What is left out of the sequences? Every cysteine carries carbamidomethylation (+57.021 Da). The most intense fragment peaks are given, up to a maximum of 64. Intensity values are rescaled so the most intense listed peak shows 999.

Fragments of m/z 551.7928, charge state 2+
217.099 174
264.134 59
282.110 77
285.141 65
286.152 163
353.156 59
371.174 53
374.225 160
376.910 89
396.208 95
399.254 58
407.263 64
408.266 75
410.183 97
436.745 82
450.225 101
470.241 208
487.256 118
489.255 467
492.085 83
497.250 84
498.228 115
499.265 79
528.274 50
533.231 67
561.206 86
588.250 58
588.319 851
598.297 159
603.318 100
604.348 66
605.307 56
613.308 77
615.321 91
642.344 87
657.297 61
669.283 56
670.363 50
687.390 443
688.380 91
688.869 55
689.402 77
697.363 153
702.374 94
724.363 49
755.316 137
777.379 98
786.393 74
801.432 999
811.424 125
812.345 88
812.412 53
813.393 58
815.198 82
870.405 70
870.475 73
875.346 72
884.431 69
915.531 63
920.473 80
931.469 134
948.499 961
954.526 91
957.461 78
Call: GPFNVVWQR 0.99
Explained intensity: 49%
Bond coverage: 5 of 8
Observed mass: 1101.571 Da
Order not fixed by the main ion series: G1-P2, W7-R9
What each peak is:
217.099 174 unassigned
264.134 59 unassigned
282.110 77 unassigned
285.141 65 unassigned
286.152 163 y2-NH3
353.156 59 unassigned
371.174 53 unassigned
374.225 160 unassigned
376.910 89 unassigned
396.208 95 unassigned
399.254 58 unassigned
407.263 64 unassigned
408.266 75 unassigned
410.183 97 unassigned
436.745 82 unassigned
450.225 101 unassigned
470.241 208 unassigned
487.256 118 unassigned
489.255 467 y3
492.085 83 unassigned
497.250 84 b5-H2O
498.228 115 b5-NH3
499.265 79 internal NVVW
528.274 50 unassigned
533.231 67 unassigned
561.206 86 unassigned
588.250 58 unassigned
588.319 851 y4
598.297 159 unassigned
603.318 100 unassigned
604.348 66 unassigned
605.307 56 unassigned
613.308 77 unassigned
615.321 91 unassigned
642.344 87 unassigned
657.297 61 unassigned
669.283 56 unassigned
670.363 50 y5-NH3
687.390 443 y5
688.380 91 unassigned
688.869 55 unassigned
689.402 77 unassigned
697.363 153 unassigned
702.374 94 unassigned
724.363 49 unassigned
755.316 137 unassigned
777.379 98 unassigned
786.393 74 unassigned
801.432 999 y6
811.424 125 unassigned
812.345 88 unassigned
812.412 53 unassigned
813.393 58 unassigned
815.198 82 unassigned
870.405 70 unassigned
870.475 73 unassigned
875.346 72 unassigned
884.431 69 unassigned
915.531 63 unassigned
920.473 80 unassigned
931.469 134 y7-NH3
948.499 961 y7
954.526 91 unassigned
957.461 78 unassigned

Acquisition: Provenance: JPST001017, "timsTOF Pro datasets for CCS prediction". The sample comes from Escherichia coli. The sample: run type: fraction series; extract: tryptic digest, SCX StageTip fractionation; fraction: SCX fraction 2. Digested with trypsin. Source instrument: timsTOF Pro.